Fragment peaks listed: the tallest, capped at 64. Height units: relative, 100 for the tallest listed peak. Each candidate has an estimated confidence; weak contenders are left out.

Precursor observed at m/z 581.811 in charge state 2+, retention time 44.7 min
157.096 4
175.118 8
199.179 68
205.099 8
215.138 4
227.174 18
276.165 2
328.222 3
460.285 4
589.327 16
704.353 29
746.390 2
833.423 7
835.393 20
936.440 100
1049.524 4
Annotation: y1 +R at 175.12, y2 +T at 276.17, y4 +AL at 460.29, y5 +E at 589.33, y6 +D at 704.35, y7 +M at 835.39, y8 +T at 936.44, y9 +I at 1049.52, b2 +LI at 227.17, b3 +T at 328.22, a2 at 199.18, internal-IT at 215.14
Candidate: LITMDEALTR 99%
Molecular formula: C49H87N13O17S
Theoretical neutral mass: 1161.6064 Da
Matched intensity: 93%
Observed mass: 1161.607 Da

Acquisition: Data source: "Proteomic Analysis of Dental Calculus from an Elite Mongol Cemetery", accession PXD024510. Sample details: organism: Homo sapiens; material: dental calculus (archaeological); extract: SP3 protein extraction, trypsin digest. The peptides result from digestion with trypsin. Instrument for these spectra: Q Exactive.